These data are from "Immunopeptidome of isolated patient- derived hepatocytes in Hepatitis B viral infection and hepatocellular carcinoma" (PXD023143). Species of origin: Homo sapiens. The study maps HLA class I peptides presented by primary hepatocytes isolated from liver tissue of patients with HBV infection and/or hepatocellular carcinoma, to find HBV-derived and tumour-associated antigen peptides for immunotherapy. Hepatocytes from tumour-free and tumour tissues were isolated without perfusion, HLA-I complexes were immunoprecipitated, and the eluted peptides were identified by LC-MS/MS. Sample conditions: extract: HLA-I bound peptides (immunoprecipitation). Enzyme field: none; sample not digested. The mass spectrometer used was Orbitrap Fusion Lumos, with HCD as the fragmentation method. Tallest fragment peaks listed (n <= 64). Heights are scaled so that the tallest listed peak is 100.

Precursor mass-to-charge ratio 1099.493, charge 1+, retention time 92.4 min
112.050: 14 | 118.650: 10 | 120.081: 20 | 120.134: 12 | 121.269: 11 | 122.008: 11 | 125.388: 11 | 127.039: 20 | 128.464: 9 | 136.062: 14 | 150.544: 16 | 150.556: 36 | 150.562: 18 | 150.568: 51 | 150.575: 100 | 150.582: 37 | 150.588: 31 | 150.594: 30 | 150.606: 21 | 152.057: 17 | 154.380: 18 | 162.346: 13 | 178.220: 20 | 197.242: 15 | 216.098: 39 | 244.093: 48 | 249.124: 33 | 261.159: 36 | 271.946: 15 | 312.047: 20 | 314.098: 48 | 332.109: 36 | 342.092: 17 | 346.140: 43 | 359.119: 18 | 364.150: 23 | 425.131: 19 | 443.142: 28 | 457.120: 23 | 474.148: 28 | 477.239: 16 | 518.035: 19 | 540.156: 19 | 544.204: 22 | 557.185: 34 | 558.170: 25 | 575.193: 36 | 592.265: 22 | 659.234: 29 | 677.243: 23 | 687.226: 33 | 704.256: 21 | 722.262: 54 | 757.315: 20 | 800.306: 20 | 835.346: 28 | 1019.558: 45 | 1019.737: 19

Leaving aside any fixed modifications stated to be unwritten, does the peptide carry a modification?
Negative.

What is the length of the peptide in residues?
The peptide has 9 residues.

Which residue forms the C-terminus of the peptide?
F (phenylalanine).

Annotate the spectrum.
| m/z | ion |
|---|---|
| 244.093 | b2 +NE |
| 359.119 | b3 +D |
| 474.148 | b4 +D |
| 575.193 | b5 +T |
| 722.262 | b6 +F |
| 835.346 | b7 +L |
| 457.120 | b4-17 |
| 557.185 | b5-18 |
| 558.170 | b5-17 |
| 704.256 | b6-18 |
| 216.098 | a2 |
| 314.098 | internal DDT-18 |
| 332.109 | internal DDT |
| 346.140 | internal DTF-18 |
| 364.150 | internal DTF |
| 120.081 | imm(F) |

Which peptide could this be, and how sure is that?
NEDDTFLVF
Est. probability: 99%

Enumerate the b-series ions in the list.
b2, b3, b4, b5, b6 and b7.

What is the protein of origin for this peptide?
Neurolysin, mitochondrial (NLN, Q9BYT8), residues 207 to 215.